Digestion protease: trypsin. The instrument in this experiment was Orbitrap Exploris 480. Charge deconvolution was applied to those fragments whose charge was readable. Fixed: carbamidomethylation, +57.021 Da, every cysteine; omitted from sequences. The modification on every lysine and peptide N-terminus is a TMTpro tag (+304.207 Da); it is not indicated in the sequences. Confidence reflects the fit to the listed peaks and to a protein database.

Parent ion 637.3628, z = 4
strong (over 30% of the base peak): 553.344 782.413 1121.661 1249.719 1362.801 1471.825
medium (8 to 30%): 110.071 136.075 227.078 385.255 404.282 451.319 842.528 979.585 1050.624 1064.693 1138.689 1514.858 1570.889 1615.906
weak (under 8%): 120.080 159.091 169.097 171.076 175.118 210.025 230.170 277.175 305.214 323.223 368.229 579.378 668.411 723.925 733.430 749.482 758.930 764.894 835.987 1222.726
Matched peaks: 175.118 (y1); 385.255 (y3); 553.344 (y5); 277.175 (y5++); 782.413 (y8); 404.282 (b1); 842.528 (b5); 979.585 (b6); 1050.624 (b7); 1121.661 (b8); 1249.719 (b9); 1362.801 (b10); 368.229 (y3-NH3); 169.097 (int(PA)); 110.071 (immonium H); 305.214 (whole tag)
Shortlist:
  VPVLEHAAQITSTLGGDPAPLR	99%
Mods: only the fixed ones | Elemental formula: C107[13C]7H189N29[15N]2O34 | Calculated monoisotopic mass: 2545.4189 Da | Matched intensity: 66% | Backbone bonds with an ion: 11 of 21 | Precursor neutral mass: 2545.422 Da | Stretches of unproven order: P2-E5, T11-L14, G15-D17, P18-A19, P20-L21